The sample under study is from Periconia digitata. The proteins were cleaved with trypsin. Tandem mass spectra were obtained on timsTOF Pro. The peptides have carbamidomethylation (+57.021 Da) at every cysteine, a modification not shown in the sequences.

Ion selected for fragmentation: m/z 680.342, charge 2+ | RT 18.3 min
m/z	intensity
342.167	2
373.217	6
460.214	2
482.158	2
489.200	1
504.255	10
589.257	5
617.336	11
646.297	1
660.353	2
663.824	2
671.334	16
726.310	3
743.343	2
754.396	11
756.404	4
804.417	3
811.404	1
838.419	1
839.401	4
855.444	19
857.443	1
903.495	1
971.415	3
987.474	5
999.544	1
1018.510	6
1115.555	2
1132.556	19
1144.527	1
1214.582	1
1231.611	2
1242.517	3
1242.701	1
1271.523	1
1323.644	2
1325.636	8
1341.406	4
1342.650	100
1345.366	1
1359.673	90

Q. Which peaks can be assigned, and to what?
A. 1359.67: p, 1132.56: y9, 855.44: y7, 671.33: p-H2O++, 617.34: y5, 754.40: y6, 504.26: y4, 373.22: y3, 1018.51: y8, 589.26: b5-NH3, 987.47: b8, 839.40: b7-NH3, 726.31: b6-NH3, 743.34: b6, 1231.61: y10, 1214.58: y10-NH3, 838.42: b7-H2O

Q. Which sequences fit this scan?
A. QVNYTHLMPTR
Probability: 0.99
Next best: none

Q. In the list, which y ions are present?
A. y3, y4, y5, y6, y7, y8, y9 and y10.

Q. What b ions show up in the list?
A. b6 and b8.

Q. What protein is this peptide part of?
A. KOW domain-containing protein (PDIGIT_LOCUS8502, A0A9W4XS05), residues 73 to 83.

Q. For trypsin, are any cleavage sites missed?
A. No site was missed.